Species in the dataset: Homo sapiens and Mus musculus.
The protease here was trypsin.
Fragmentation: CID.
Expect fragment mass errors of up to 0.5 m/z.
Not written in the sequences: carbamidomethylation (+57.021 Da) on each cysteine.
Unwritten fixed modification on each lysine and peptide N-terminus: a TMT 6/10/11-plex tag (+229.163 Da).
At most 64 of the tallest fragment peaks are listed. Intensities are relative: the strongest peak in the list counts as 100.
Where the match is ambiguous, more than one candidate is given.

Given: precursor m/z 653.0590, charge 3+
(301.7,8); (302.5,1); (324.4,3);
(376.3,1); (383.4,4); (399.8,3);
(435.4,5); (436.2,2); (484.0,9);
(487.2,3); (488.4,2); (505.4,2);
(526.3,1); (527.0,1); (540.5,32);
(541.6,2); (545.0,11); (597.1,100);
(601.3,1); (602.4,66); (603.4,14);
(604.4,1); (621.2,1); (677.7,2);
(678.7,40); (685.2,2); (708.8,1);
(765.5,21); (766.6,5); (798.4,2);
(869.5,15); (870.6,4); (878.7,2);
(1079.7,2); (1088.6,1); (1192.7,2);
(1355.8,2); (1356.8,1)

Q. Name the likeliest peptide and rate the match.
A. {"CPVVLAPLLYPEK": "very strong, 99%"}

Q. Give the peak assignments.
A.
- y3++, 301.7
- y4++, 383.4
- b5++, 399.8
- b6++, 435.4
- b7++, 484.0
- b2+, 487.2
- y2+, 505.4
- b8++, 540.5
- y7++, 545.0
- b9++, 597.1
- y3+, 602.4
- y3+ isotope, 603.4
- b10++, 678.7
- y4+, 765.5
- y4+ isotope, 766.6
- b5+, 798.4
- b6+, 869.5
- b6+ isotope, 870.6
- y5+, 878.7
- b8+, 1079.7
- b10+, 1355.8
- b10+ isotope, 1356.8

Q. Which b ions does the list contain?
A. b2, b5, b6, b7, b8, b9 and b10.

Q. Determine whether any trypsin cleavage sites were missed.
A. No missed cleavages.

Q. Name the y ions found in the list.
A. y2, y3, y4, y5 and y7.